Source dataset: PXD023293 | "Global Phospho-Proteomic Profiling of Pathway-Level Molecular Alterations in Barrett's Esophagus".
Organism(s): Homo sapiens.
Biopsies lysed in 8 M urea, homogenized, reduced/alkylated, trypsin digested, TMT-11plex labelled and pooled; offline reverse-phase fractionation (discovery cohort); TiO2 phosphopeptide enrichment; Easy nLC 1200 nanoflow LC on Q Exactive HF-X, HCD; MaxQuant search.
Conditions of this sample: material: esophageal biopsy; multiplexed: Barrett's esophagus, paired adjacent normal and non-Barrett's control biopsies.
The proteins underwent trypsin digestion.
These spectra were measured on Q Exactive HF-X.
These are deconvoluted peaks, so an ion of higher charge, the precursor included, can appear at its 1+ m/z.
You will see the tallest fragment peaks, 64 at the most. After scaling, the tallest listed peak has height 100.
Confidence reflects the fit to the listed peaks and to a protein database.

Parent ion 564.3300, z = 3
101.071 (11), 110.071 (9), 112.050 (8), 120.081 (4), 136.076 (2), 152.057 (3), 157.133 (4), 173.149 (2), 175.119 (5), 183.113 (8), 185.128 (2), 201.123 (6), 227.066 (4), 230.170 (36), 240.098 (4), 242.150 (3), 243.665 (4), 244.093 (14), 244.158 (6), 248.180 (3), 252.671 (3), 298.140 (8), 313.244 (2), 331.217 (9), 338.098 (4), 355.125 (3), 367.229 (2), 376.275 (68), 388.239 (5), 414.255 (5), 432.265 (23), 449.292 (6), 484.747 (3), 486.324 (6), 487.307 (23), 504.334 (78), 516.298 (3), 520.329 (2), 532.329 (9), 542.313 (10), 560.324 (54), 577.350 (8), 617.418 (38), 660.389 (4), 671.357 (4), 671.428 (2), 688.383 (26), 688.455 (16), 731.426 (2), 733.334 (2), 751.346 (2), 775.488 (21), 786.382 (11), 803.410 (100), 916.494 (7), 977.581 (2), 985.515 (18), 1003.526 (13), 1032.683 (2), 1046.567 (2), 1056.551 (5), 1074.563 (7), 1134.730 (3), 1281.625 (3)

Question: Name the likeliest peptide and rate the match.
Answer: [TMT6plex]-TTQQDLSALQK[TMT6plex] (99%)

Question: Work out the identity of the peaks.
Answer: immonium Q at 101.071; int AL-CO at 157.133; int LS-H2O at 183.113; int AL at 185.128; int LS at 201.123; cleaved tag at 230.170; int LQ at 242.150; int QD at 244.093; y(2)-NH3++ at 244.158; y(2)++ at 252.671; b(1)+ at 331.217; y(1)+ at 376.275; b(2)-H2O+ at 414.255; b(2)+ at 432.265; y(2)-H2O+ at 486.324; y(2)-NH3+ at 487.307; y(2)+ at 504.334; a(3)+ at 532.329; b(3)-H2O+ at 542.313; b(3)+ at 560.324; y(3)+ at 617.418; a(4)+ at 660.389; b(4)-NH3+ at 671.357; y(4)-NH3+ at 671.428; b(4)+ at 688.383; y(4)+ at 688.455; y(5)+ at 775.488; b(5)-NH3+ at 786.382; b(5)+ at 803.410; b(6)+ at 916.494; b(7)-H2O+ at 985.515; b(7)+ at 1003.526; a(8)+ at 1046.567; b(8)-H2O+ at 1056.551; b(8)+ at 1074.563